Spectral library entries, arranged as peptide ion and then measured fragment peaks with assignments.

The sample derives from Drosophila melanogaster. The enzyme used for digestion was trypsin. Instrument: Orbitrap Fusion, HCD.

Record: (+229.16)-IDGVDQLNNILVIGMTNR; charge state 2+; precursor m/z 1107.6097
175.118, Intensität 22.1 y(1); 230.169, Intensität 100.0 tag ion; 272.134, Intensität 9.4 y(2)-NH3; 315.258, Intensität 35.2 a(1); 342.176, Intensität 9.2 LNN internal;
343.253, Intensität 31.9 b(1); 457.242, Intensität 17.8; 458.279, Intensität 79.3 b(2); 515.301, Intensität 28.8 b(3); 578.269, Intensität 34.2 y(5);
586.373, Intensität 27.9 a(4); 599.814, Intensität 10.1; 600.316, Intensität 11.6; 614.368, Intensität 28.9 b(4); 691.353, Intensität 21.7 y(6);
729.395, Intensität 83.2 b(5); 790.421, Intensität 16.0 y(7); 857.453, Intensität 39.3 b(6); 903.505, Intensität 15.0 y(8); 970.536, Intensität 16.7 b(7);
1084.579, Intensität 9.7 b(8); 1099.094, Intensität 11.0 precursor-NH3++; 1130.631, Intensität 9.7 y(10); 1198.621, Intensität 26.1 b(9); 1244.671, Intensität 12.6 y(11);
1245.674, Intensität 17.6 y(11) M+1; 1311.704, Intensität 12.4 b(10); 1312.710, Intensität 15.4 b(10) M+1; 1358.761, Intensität 12.4; 1424.794, Intensität 12.3 b(11);
1468.795, Intensität 8.4 y(13)-NH3; 1469.791, Intensität 14.1 y(13)-NH3 M+1; 1485.814, Intensität 31.6 y(13); 1486.817, Intensität 38.7 y(13) M+1; 1600.839, Intensität 11.8 y(14);
1601.844, Intensität 15.1 y(14) M+1; 1756.927, Intensität 18.6 y(16); 1757.932, Intensität 32.8 y(16) M+1; 1871.953, Intensität 10.2 y(17); 1872.958, Intensität 14.4 y(17) M+1
Estimated confidence: very high

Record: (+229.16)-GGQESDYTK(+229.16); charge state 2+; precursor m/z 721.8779
173.150, Intensität 3.5; 176.160, Intensität 5.6; 186.153, Intensität 5.7; 188.160, Intensität 7.4; 230.170, Intensität 100.0 tag ion;
259.197, Intensität 6.6 a(1); 287.192, Intensität 15.9 b(1); 316.218, Intensität 5.5 a(2); 344.213, Intensität 13.9 b(2); 361.240, Intensität 3.6;
376.276, Intensität 41.4 y(1); 444.277, Intensität 15.5 a(3); 472.272, Intensität 23.0 b(3); 477.324, Intensität 26.9 y(2); 573.320, Intensität 17.7 a(4);
601.315, Intensität 28.2 b(4); 640.388, Intensität 63.4 y(3); 660.352, Intensität 5.1 a(5); 688.348, Intensität 11.9 b(5); 699.868, Intensität 7.0;
712.876, Intensität 12.0 precursor-H2O++; 731.389, Intensität 6.5; 755.415, Intensität 10.8 y(4); 785.364, Intensität 3.5 b(6)-H2O; 803.374, Intensität 93.7 b(6);
842.447, Intensität 21.6 y(5); 938.443, Intensität 5.8 a(7); 966.438, Intensität 16.0 b(7); 971.490, Intensität 8.3 y(6); 1039.492, Intensität 3.7 a(8);
1067.486, Intensität 8.9 b(8); 1085.497, Intensität 8.2; 1156.571, Intensität 4.5 y(8); 1213.592, Intensität 10.4; 1267.612, Intensität 5.7;
1268.611, Intensität 6.0; 1270.618, Intensität 5.4; 1284.630, Intensität 10.4; 1285.627, Intensität 39.8; 1287.634, Intensität 37.7
Estimated confidence: very high

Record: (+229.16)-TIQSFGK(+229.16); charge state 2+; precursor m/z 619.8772
136.075, Intensität 10.8; 173.149, Intensität 6.7; 175.119, Intensität 7.1; 176.159, Intensität 8.0; 188.159, Intensität 8.5;
230.170, Intensität 100.0 tag ion; 248.180, Intensität 9.6; 287.191, Intensität 7.9; 303.222, Intensität 15.1 a(1); 331.217, Intensität 44.2 b(1);
376.274, Intensität 31.8 y(1); 416.306, Intensität 10.4 a(2); 433.296, Intensität 48.8 y(2); 444.300, Intensität 27.3 b(2); 544.328, Intensität 10.5;
562.338, Intensität 15.8; 564.332, Intensität 6.5; 572.359, Intensität 27.8 b(3); 580.296, Intensität 9.9; 580.364, Intensität 18.9 y(3);
587.297, Intensität 16.8; 610.872, Intensität 9.8 precursor-H2O++; 659.391, Intensität 16.8 b(4); 661.349, Intensität 9.3; 667.396, Intensität 39.7 y(4);
673.370, Intensität 10.1; 691.380, Intensität 9.3; 722.365, Intensität 13.8; 750.360, Intensität 25.2; 778.428, Intensität 9.7 y(5)-NH3;
792.429, Intensität 7.9; 795.454, Intensität 28.6 y(5); 806.459, Intensität 9.0 b(5); 881.490, Intensität 8.2; 889.481, Intensität 13.2;
908.537, Intensität 24.9 y(6); 1009.585, Intensität 17.9; 1080.622, Intensität 35.4; 1081.622, Intensität 57.3; 1083.629, Intensität 54.4
Estimated confidence: very high

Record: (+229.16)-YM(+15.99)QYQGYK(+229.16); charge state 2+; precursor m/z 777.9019
230.170, Intensität 100.0 tag ion; 273.212, Intensität 5.3; 315.258, Intensität 14.7; 343.253, Intensität 23.2; 365.237, Intensität 23.6 a(1);
376.274, Intensität 42.9 y(1); 393.232, Intensität 10.7 b(1); 430.285, Intensität 12.4; 489.358, Intensität 9.1; 530.348, Intensität 8.9;
558.343, Intensität 14.7; 576.390, Intensität 16.6; 596.359, Intensität 13.4 y(3); 604.328, Intensität 6.4 b(3)-CH4SO; 629.380, Intensität 9.5;
675.422, Intensität 6.6; 686.401, Intensität 7.9; 701.424, Intensität 5.9; 715.920, Intensität 6.6; 724.417, Intensität 7.8 y(4);
737.435, Intensität 5.7; 745.404, Intensität 5.2; 745.904, Intensität 55.3 precursor-CH4SO++; 768.940, Intensität 9.0; 772.449, Intensität 8.2;
800.444, Intensität 20.0; 843.486, Intensität 12.4; 887.479, Intensität 5.6 y(5); 926.511, Intensität 10.1; 979.502, Intensität 7.1;
997.551, Intensität 6.9; 1066.533, Intensität 7.2; 1098.574, Intensität 7.6 y(7)-CH4SO; 1212.638, Intensität 11.5; 1332.676, Intensität 7.7;
1333.675, Intensität 13.9; 1335.683, Intensität 11.9; 1396.759, Intensität 8.0; 1397.756, Intensität 12.5; 1399.765, Intensität 11.7
Estimated confidence: very high